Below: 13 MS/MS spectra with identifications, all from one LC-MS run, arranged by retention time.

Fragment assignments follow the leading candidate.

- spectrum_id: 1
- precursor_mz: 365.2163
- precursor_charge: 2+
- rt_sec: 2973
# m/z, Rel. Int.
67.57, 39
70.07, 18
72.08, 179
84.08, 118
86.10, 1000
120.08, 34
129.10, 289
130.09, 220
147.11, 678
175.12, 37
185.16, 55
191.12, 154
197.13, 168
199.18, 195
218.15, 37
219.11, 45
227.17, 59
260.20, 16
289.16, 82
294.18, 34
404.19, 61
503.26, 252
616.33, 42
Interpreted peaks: 175.12 [y1 +R], 289.16 [y3 +GG], 404.19 [y4 +D], 503.26 [y5 +V], 616.33 [y6 +L], 227.17 [b2 +IL], 199.18 [a2], 72.08 [imm. V], 86.10 [imm. L/I]
Potential peptides:
1) ILVDGGR, strong, 95%
Matched intensity: 50%
Species: Pseudomonas putida
Residues the ladder does not order: none

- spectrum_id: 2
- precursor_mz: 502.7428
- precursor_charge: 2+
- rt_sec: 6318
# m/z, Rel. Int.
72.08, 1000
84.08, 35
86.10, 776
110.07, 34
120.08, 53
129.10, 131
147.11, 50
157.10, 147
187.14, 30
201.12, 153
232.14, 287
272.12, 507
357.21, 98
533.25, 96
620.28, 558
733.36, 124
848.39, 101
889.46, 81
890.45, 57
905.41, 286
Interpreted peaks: 232.14 [y2 +GR], 533.25 [y4 +WD], 620.28 [y5 +S], 733.36 [y6 +I], 848.39 [y7 +D], 905.41 [y8 +G], 157.10 [b2 +VG], 272.12 [b3 +D], 129.10 [a2], 201.12 [internal IS], 72.08 [imm. V], 86.10 [imm. L/I]
Potential peptides:
1) VGDISWDGR, very strong, 99%
Matched intensity: 90%
Species: Pseudomonas putida
Residues the ladder does not order: W6-D7, G8-R9

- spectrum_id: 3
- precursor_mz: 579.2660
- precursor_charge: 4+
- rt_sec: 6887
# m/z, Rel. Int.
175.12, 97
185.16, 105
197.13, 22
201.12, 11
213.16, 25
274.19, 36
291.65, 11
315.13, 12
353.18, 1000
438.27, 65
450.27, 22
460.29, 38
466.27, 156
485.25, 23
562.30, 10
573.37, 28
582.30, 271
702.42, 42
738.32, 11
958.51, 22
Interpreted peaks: 175.12 [y1 +R], 485.25 [y3 +FY], 582.30 [y4 +P], 291.65 [y4++], 213.16 [b2 +LV], 738.32 [b12++], 185.16 [a2]
Potential peptides:
1) LVDIDHKESYC[Carbamidomethyl]DEQPFYR, strong, 90%
Matched intensity: 27%
Species: Pseudomonas putida
Residues the ladder does not order: L1-V2, D3-D12, E13-Q14, F16-Y17

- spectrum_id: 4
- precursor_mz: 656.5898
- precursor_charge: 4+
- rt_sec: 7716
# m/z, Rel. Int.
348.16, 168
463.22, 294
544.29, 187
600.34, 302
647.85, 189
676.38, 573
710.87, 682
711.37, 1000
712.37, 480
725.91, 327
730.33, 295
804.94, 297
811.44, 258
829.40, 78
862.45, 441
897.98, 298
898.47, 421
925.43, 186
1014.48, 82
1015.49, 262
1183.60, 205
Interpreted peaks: 600.34 [y6], 676.38 [y12++], 725.91 [y13++ +V], 804.94 [y15++ +GT], 862.45 [y16++ +D], 897.98 [y17++ +A], 730.33 [b7], 829.40 [b8 +V], 1015.49 [b10 +AD], 898.47 [y17++ M+1]
Potential peptides:
1) APTFPESVADGTVATWHKKPGEAVK, strong, 90%
Matched intensity: 47%
Species: Pseudomonas putida
Residues the ladder does not order: A1-S7, G11-T12, A14-K19, P20-K25

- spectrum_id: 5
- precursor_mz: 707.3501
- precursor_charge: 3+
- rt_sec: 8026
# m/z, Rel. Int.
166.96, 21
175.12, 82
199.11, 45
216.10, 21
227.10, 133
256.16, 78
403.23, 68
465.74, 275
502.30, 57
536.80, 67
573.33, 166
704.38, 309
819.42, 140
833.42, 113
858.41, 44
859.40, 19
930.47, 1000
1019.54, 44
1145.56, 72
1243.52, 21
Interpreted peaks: 175.12 [y1 +R], 403.23 [y3 +VE], 502.30 [y4 +V], 573.33 [y5 +A], 704.38 [y6 +M], 833.42 [y7 +E], 930.47 [y8 +P], 465.74 [y8++], 1145.56 [y10 +SQ], 256.16 [b3 +AAI], 858.41 [b9-H2O], 199.11 [internal PE-CO], 216.10 [internal SQ], 227.10 [internal PE]
Potential peptides:
1) AAIANYQGSVSQPEMAVVER, strong, 90%
Matched intensity: 89%
Species: Pseudomonas putida
Residues the ladder does not order: A1-I3, A4-V10, S11-Q12, V18-E19

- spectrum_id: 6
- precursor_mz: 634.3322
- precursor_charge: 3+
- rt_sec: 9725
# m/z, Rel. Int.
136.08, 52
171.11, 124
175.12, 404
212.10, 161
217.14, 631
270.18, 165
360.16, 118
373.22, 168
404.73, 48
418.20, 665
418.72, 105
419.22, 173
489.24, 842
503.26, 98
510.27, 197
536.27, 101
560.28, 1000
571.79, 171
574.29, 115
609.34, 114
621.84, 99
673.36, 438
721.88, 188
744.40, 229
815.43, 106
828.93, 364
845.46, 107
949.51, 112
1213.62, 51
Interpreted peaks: 175.12 [y1 +R], 373.22 [y3 +PT], 510.27 [y4 +H], 609.34 [y5 +V], 845.46 [y7 +HV], 621.84 [y10++ +HFL], 721.88 [y12++ +AE], 828.93 [y14++ +DV], 360.16 [b3 +MLD], 217.14 [a2]
Potential peptides:
1) MLDVAEHFLHVVHPTR, very strong, 99%
Matched intensity: 33%
Species: Pseudomonas putida
Residues the ladder does not order: M1-L2, A5-E6, H7-L9, H10-V11, P14-T15

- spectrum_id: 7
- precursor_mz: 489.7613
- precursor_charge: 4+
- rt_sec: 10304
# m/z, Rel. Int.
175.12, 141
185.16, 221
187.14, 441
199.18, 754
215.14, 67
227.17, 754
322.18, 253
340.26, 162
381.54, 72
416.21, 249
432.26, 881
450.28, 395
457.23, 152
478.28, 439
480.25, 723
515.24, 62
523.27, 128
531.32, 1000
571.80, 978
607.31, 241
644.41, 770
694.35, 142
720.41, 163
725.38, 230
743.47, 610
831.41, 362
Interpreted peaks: 450.28 [y3 +FRK], 694.35 [y5 +ED], 831.41 [y6 +H], 416.21 [y6++], 523.27 [y8++ +TI], 571.80 [y9++ +P], 381.54 [y9+++], 227.17 [b2 +IL], 340.26 [b3 +L], 199.18 [a2], 457.23 [internal LIDD]
Potential peptides:
1) ILLIDDMPTIHEDFRK, strong, 90%
Matched intensity: 40%
Species: Pseudomonas putida
Residues the ladder does not order: I4-M7, T9-I10, E12-D13, F14-K16

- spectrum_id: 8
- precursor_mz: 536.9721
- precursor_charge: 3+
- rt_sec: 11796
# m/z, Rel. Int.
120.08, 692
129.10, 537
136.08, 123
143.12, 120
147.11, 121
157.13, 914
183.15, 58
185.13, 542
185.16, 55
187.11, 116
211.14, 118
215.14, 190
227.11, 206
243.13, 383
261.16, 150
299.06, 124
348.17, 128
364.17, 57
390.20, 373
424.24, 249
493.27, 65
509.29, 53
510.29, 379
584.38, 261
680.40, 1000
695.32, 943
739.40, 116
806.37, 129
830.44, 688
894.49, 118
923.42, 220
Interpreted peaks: 147.11 [y1 +K], 510.29 [y4 +SYI], 680.40 [y6 +GL], 894.49 [y8 +DV], 584.38 [b5], 830.44 [b7 +MD], 129.10 [y1-H2O], 493.27 [y4-NH3], 136.08 [imm. Y]
Potential peptides:
1) KLQTLMDVGLSYIK, strong, 90%
Matched intensity: 36%
Species: Pseudomonas putida
Residues the ladder does not order: K1-L5, G9-L10, S11-I13

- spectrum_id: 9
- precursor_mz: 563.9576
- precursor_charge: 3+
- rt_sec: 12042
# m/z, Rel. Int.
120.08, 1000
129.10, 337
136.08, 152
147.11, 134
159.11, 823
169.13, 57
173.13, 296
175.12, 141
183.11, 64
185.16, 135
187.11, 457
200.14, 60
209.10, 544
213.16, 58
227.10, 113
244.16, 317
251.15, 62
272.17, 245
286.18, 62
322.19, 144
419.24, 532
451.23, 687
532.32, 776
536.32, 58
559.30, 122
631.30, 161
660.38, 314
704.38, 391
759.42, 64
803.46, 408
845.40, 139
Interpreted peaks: 175.12 [y1 +R], 272.17 [y2 +P], 419.24 [y3 +F], 532.32 [y4 +L], 660.38 [y6 +GA], 631.30 [b6], 845.40 [b8 +VD], 120.08 [imm. F]
Potential peptides:
1) SPEGFLVDANGALFPR, strong, 90%
Matched intensity: 37%
Species: Pseudomonas putida
Residues the ladder does not order: S1-L6, V7-D8, A9-N10, G11-A12

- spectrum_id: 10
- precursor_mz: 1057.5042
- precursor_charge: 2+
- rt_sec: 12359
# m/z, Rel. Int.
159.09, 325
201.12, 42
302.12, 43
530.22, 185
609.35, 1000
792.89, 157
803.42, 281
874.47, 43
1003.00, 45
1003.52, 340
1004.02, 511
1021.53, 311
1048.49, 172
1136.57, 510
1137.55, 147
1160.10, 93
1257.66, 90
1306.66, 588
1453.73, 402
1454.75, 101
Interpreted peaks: 609.35 [y5], 803.42 [y7 +GH], 874.47 [y8 +A], 1021.53 [y9 +F], 1136.57 [y10 +D], 1306.66 [y12 +GI], 1453.73 [y13 +F], 792.89 [y14++ +M], 530.22 [b4], 1003.52 [y9-H2O], 201.12 [a2], 1048.49 [prec-H2O++], 159.09 [imm. W]
Potential peptides:
1) EVWDMFGIDFAGHPHLSR, strong, 90%
Matched intensity: 81%
Species: Pseudomonas putida
Residues the ladder does not order: E1-D4, G7-I8, G12-H13, P14-R18

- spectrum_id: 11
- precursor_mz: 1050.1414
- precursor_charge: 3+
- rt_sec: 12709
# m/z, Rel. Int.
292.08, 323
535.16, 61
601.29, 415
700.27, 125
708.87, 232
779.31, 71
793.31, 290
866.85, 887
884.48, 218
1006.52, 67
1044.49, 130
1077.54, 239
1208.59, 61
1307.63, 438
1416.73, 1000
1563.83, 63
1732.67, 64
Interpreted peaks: 1006.52 [y9], 1077.54 [y10 +A], 1416.73 [y13 +PEI], 708.87 [y13++], 1208.59 [y20++], 1307.63 [y22++ +PT], 292.08 [b2 +MC[Carbamidomethyl]], 535.16 [b4 +EN], 700.27 [b11++], 793.31 [b12++ +W], 1732.67 [b13 +F], 866.85 [b13++]
Potential peptides:
1) MC[Carbamidomethyl]ENPTEEDRHWFPEIAGSDWLSTIK, strong, 90%
Matched intensity: 81%
Species: Pseudomonas putida
Residues the ladder does not order: M1-C2, E3-N4, P5-T6, E7-H11, P14-I16, G18-K26

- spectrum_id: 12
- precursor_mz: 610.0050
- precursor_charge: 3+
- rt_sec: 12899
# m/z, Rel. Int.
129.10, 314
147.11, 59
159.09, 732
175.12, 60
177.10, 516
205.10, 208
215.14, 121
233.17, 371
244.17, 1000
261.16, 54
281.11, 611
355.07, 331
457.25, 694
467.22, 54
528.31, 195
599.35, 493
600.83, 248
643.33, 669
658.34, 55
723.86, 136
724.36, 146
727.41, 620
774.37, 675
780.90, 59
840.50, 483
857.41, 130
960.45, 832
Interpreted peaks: 147.11 [y1 +K], 244.17 [y2 +P], 528.31 [y5 +ANV], 599.35 [y6 +A], 727.41 [y7 +Q], 840.50 [y8 +L], 205.10 [b2 +GF], 129.10 [y1-H2O], 857.41 [b9-H2O], 177.10 [a2]
Potential peptides:
1) GFTGVGLNEILQAANVPK, strong, 90%
Matched intensity: 41%
Species: Pseudomonas putida
Residues the ladder does not order: G1-F2, T3-I10, A14-V16
Probable co-eluting peptide: FLWMWPNAR, 2+, precursor 610.81. Ions: 175.12 [y1], 261.16 [b2], 457.25 [y4], 643.33 [y5], 774.37 [y6], 960.45 [y7]

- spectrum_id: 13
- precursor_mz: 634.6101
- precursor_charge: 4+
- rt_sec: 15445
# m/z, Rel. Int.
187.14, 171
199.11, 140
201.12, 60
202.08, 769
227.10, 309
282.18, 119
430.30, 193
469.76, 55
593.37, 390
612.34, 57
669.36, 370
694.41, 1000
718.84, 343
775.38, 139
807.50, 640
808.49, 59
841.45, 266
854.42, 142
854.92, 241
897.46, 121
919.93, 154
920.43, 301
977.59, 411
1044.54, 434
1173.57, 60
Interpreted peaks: 187.14 [y3++ +LLK], 430.30 [y4 +G], 593.37 [y5 +Y], 694.41 [y6 +T], 807.50 [y7 +L], 977.59 [y9 +GL], 841.45 [b8], 469.76 [b9++ +P], 1044.54 [b20-H2O++], 201.12 [internal LS]
Potential peptides:
1) GLSDVVRNPIYSTGVGLLTYGLLK, strong, 90%
Matched intensity: 52%
Species: Pseudomonas putida
Residues the ladder does not order: G1-N8, I10-V15, G16-L17, L22-K24

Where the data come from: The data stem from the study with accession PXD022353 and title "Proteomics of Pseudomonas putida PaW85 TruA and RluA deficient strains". The sample was prepared from Pseudomonas putida KT2440. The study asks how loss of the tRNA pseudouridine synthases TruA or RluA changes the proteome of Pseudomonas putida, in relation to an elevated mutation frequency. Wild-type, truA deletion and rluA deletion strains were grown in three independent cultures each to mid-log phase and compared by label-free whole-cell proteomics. Recorded for this sample: strain: PaW85 (KT2440 isogenic); material: whole cells; genotype: rluA deletion; medium: M9 glucose + casamino acids; time: mid-log phase. Digestion: trypsin. Run on LTQ Orbitrap XL.